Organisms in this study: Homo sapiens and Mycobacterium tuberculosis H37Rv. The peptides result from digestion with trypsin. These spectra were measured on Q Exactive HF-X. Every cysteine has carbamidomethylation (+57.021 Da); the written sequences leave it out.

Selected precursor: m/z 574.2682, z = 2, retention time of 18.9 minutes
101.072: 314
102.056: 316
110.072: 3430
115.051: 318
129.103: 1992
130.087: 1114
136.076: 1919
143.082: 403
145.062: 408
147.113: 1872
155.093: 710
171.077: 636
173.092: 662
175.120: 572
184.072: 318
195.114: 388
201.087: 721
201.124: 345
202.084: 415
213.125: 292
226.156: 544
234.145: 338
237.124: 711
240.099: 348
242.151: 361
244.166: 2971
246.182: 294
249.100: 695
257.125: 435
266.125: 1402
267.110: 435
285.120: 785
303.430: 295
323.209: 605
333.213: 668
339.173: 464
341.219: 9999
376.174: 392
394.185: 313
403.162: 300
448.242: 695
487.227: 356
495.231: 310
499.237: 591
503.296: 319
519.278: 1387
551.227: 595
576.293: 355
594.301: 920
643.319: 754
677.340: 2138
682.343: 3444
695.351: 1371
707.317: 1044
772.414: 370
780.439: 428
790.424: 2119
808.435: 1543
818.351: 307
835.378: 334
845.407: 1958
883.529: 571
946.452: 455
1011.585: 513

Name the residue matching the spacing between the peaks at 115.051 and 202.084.
A difference of 87.033 is observed; it matches serine (S), residue mass 87.032.

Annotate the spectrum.
m/z 147.11: y1 +K
m/z 246.18: y2 +V
m/z 333.21: y3 +S
m/z 448.24: y4 +D
m/z 519.28: y5 +A
m/z 682.34: y6 +Y
m/z 845.41: y7 +Y
m/z 946.45: y8 +T
m/z 115.05: b2 +GG
m/z 202.08: b3 +S
m/z 129.10: y1-H2O
m/z 130.09: y1-NH3
m/z 184.07: b3-H2O
m/z 285.12: b4-H2O
m/z 136.08: immonium Y

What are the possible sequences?
GGSTYYADSVK
ID confidence: 99%

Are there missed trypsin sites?
Missed sites: 0.

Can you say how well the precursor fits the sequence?
The theoretical value, m/z 574.2669, yields a relative error of +2.2 ppm.

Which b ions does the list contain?
b2 and b3.

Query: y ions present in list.
y1, y2, y3, y4, y5, y6, y7 and y8.